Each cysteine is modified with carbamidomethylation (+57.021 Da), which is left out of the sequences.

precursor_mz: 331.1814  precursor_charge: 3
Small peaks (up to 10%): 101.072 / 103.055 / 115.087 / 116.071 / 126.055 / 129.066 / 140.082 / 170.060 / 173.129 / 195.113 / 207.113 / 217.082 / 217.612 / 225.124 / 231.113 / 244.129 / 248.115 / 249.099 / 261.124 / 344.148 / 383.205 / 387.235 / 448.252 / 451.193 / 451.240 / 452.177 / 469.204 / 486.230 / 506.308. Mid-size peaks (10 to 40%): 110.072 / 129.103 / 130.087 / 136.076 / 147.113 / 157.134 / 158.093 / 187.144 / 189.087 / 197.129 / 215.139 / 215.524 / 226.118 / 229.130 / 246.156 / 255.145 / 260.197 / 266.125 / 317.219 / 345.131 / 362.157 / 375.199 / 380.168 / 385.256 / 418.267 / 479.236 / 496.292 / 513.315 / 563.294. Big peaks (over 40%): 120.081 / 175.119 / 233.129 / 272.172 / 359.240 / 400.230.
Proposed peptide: KDNQFLAR
Certainty: almost certain
Other contenders: none found
Theoretical neutral mass: 990.5247 Da
Mass error: -2.3 ppm
Matched intensity: 28%
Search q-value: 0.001
Organism: Homo sapiens
Annotated peaks:
- 175.119: y1
- 246.156: y2
- 359.240: y3
- 506.308: y4
- 244.129: b2
- 486.230: b4
- 158.093: y1-NH3
- 229.130: y2-NH3
- 226.118: b2-H2O
- 469.204: b4-NH3
- 101.072: imm Q
- 120.081: imm F

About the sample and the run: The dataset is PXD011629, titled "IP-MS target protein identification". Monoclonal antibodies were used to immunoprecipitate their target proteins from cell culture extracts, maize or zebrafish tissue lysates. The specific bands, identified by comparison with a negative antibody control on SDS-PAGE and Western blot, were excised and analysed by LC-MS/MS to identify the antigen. Digested with trypsin. The peptide ions were fragmented by HCD.